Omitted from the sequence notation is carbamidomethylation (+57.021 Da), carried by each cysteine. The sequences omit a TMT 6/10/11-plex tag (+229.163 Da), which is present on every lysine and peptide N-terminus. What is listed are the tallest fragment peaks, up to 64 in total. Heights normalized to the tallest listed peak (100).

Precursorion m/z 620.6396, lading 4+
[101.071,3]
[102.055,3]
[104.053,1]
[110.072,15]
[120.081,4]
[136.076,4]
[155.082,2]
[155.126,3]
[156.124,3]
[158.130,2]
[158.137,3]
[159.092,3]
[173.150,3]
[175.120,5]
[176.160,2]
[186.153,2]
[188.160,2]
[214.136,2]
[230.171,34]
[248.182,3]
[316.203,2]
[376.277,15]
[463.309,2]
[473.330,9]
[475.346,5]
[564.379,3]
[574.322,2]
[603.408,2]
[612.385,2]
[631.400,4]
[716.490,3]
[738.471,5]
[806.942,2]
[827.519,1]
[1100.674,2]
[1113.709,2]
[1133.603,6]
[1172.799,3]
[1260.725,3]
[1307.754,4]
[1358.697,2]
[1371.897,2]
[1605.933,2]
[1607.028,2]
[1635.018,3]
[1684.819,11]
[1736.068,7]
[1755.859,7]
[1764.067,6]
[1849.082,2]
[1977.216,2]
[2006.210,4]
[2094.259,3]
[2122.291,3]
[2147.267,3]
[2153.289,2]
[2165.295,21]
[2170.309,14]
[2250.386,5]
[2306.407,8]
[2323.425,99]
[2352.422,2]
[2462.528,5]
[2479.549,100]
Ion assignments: 376.277: y1; 475.346: y2; 603.408: y3; 716.490: y4; 1307.754: y9; 1172.799: b4; 1371.897: b6; 1764.067: b9; 1736.068: a9; 2479.549: parent; 101.071: imm(Q); 102.055: imm(E); 230.171: cleaved tag
Best match: KKVEAQLQELQVK, carrying a sodium ion in place of a proton (+21.982 Da) at an undetermined site
Probability correct: 40%
Not ruled out: another sequence or form - 60%
Observed mass: 2478.529 Da

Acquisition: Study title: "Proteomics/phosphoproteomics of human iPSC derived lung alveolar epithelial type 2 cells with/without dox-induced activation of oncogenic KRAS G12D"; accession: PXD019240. The sample originates from Homo sapiens. Conditions of this sample: strain: iPSC line with NKX2-1 GFP and SFTPC tdTomato reporters; material: iPSC-derived alveolar epithelial type 2 cells; genotype: doxycycline-inducible KRAS G12D in AAVS1; extract: whole proteome; tmt mix: doxycycline vs vehicle. Peptides were generated by digestion with trypsin. The experiment used Q Exactive HF-X as its mass spectrometer. The peak lists were processed by MaxQuant, which moves fragments of known charge to their 1+ m/z.